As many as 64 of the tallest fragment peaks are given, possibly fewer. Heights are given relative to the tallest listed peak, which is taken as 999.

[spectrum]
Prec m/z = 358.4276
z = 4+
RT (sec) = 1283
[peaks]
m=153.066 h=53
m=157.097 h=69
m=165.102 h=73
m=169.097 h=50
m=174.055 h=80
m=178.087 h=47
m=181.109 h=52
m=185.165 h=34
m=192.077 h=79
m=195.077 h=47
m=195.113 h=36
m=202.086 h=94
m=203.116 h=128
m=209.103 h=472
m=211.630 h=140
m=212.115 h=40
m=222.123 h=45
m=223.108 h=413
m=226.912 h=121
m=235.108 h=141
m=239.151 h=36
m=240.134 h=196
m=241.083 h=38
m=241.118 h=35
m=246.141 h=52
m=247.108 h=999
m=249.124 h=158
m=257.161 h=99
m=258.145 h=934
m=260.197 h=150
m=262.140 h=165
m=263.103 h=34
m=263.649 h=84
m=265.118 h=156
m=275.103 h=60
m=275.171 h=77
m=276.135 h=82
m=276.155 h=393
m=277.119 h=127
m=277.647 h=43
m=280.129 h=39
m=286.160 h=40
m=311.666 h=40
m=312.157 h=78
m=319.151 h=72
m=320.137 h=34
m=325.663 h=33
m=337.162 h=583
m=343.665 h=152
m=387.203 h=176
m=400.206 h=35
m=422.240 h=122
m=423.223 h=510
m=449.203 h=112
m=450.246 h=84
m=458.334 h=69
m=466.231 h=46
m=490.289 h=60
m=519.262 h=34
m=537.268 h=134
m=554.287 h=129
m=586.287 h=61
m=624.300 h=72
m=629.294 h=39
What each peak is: 262.14 [y2 +DK] | 181.11 [y3^2 +V] | 554.29 [b4] | 277.65 [b4^2] | 586.29 [y5-H2O] | 400.21 [b3-NH3] | 490.29 [b4-CH4SO] | 537.27 [b4-NH3]
Candidate sequences: {"M(ox)RIHC(cam)LENVDK": 0.85, "something unlisted": 0.15}
Modified residues: oxidation on M1 and carbamidomethylation on C5; Chemical formula: C58H99N19O19S2; Calculated mass: 1429.6806 Da; Error: +0.5 ppm; Intensity explained: 8%; Backbone bonds with an ion: 3 of 10; Order taken from the database: M1-H4, C5-N8, D10-K11

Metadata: Peptides were produced with trypsin as the protease. The spectra come from Orbitrap Exploris 480, and fragmentation was by HCD.